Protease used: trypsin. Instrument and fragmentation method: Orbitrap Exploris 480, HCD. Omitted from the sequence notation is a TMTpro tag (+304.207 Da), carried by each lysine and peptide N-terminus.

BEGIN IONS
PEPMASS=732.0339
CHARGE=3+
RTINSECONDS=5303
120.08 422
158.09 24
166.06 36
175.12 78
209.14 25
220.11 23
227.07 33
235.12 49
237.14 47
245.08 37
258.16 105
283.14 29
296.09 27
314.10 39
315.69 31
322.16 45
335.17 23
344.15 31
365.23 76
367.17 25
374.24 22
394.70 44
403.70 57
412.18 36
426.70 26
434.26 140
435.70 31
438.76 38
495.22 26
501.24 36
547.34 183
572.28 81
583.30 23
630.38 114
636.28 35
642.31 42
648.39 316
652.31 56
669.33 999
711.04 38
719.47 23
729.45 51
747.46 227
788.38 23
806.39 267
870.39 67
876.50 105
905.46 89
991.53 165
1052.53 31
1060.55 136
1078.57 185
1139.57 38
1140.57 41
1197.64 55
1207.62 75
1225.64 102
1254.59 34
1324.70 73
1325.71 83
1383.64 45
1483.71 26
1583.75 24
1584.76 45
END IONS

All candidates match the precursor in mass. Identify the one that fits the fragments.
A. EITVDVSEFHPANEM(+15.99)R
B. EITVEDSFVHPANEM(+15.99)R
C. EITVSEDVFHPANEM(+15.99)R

The peptide is EITVEDSFVHPANEM(+15.99)R (B).

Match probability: 99%
Annotation: imm F 120.08; y1-NH3 158.09; y1 175.12; int VH-CO 209.14; int ED-H2O 227.07; int HP 235.12; int VH 237.14; int ED 245.08; y2-CH4SO 258.16; int PAN 283.14; y2 322.16; y6-CH4SO++ 335.17; int VED 344.15; y6++ 367.17; y7-CH4SO++ 403.70; int PANE 412.18; y7-H2O++ 426.70; b1 434.26; y7++ 435.70; y4-CH4SO 501.24; b2 547.34; y5-CH4SO 572.28; b3-H2O 630.38; y5 636.28; b3 648.39; y6-CH4SO 669.33; a4 719.47; b4-H2O 729.45; b4 747.46; y7-CH4SO 806.39; y7 870.39; b5 876.50; y8-CH4SO 905.46; b6 991.53; y9-CH4SO 1052.53; b7-H2O 1060.55; b7 1078.57; y10-CH4SO 1139.57; y10-CH4SO isotope 1140.57; a8 1197.64; b8-H2O 1207.62; b8 1225.64; y11-CH4SO 1254.59; b9 1324.70; b9 isotope 1325.71; y12-CH4SO 1383.64; y14-CH4SO 1583.75; y14-CH4SO isotope 1584.76